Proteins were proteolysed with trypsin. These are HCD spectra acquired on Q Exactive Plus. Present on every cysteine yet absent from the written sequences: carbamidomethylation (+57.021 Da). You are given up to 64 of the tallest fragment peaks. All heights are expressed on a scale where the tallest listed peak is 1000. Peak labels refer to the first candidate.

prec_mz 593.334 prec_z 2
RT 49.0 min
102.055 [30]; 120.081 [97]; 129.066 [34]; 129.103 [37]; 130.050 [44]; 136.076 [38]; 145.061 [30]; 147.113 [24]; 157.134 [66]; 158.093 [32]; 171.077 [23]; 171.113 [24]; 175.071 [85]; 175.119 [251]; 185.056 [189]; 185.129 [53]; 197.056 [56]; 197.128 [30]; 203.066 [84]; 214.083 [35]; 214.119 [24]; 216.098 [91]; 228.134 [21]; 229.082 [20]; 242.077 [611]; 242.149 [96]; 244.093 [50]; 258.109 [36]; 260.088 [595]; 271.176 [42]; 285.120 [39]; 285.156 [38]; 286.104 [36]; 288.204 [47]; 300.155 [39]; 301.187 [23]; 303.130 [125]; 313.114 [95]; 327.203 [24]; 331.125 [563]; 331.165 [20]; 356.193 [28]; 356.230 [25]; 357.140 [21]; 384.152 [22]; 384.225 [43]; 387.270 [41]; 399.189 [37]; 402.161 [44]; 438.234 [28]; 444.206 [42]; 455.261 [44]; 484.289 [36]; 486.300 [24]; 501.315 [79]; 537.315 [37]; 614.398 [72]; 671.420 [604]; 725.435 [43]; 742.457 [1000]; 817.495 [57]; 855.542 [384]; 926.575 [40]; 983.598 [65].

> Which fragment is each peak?
129.066 is int. AG | 145.061 is int. GS | 157.134 is int. IA-CO | 158.093 is y1-NH3 | 171.113 is int. GL | 175.119 is y1 | 185.129 is int. IA | 214.119 is int. NV | 216.098 is a3 | 228.134 is int. LN | 242.149 is int. IAG | 244.093 is b3 | 271.176 is y2-NH3 | 285.156 is int. GLN | 288.204 is y2 | 303.130 is a4 | 313.114 is b4-H2O | 327.203 is int. LNV | 331.125 is b4 | 356.193 is int. AGLN | 384.225 is int. GLNV | 387.270 is y3 | 444.206 is b5 | 484.289 is y4-NH3 | 501.315 is y4 | 614.398 is y5 | 671.420 is y6 | 725.435 is y7-NH3 | 742.457 is y7 | 855.542 is y8

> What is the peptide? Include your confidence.
DAGSIAGLNVLR, 0.99

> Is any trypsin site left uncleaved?
No, none.

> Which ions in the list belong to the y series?
y1, y2, y3, y4, y5, y6, y7 and y8.